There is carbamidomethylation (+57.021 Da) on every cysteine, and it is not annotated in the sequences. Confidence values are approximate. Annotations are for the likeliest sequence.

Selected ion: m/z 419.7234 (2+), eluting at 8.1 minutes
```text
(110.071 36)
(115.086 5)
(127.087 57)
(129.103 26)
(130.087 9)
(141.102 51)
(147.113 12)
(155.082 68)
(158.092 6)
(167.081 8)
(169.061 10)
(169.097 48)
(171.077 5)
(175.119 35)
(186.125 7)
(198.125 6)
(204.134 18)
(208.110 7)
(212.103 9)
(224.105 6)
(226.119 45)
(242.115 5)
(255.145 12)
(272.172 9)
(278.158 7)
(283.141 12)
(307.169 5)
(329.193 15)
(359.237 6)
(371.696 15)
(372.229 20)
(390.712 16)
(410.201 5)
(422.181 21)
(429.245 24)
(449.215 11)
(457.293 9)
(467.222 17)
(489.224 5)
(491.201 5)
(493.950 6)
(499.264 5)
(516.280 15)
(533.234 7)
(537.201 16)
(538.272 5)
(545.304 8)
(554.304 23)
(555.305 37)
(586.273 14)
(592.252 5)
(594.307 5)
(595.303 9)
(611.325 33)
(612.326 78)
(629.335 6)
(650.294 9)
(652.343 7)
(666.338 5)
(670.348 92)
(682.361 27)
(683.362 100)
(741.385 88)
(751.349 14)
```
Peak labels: {"y1 +K": 147.11, "y2 +G": 204.13, "y4 +PA": 372.23, "y5 +G": 429.25, "y6 +S": 516.28, "y7²⁺ +P": 307.17, "y8 +G": 670.35, "y9 +A": 741.39, "b2 +PA": 169.10, "b3 +G": 226.12, "b5 +PS": 410.20, "b6 +G": 467.22, "y1-H2O": 129.10, "y1-NH3": 130.09, "y2-H2O": 186.13, "y8-H2O": 652.34, "b3-H2O": 208.11, "b6-H2O": 449.22, "a2": 141.10, "a3": 198.13, "internal-GPS": 242.12, "internal-GPAG": 283.14}
Shortlist:
1. PAGPSGPAGK (prob. 99%)
Mods: none
Formula: C36H59N11O12
Matched intensity: 41%
Bonds covered: 8 of 9
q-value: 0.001
From protein: Collagen alpha-2(I) chain (COL1A2, P02465)
Protein positions: 1053-1062
Neutral mass: 837.432 Da

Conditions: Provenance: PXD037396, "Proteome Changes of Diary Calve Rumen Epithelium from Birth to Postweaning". The sample material stems from Bos taurus. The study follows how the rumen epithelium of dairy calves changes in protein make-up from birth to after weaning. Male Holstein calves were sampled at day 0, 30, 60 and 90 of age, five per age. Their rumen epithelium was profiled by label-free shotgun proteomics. Experimental condition: strain: Holstein; material: rumen epithelium. The digesting enzyme was trypsin. MS/MS on Q Exactive HF, fragmentation by HCD.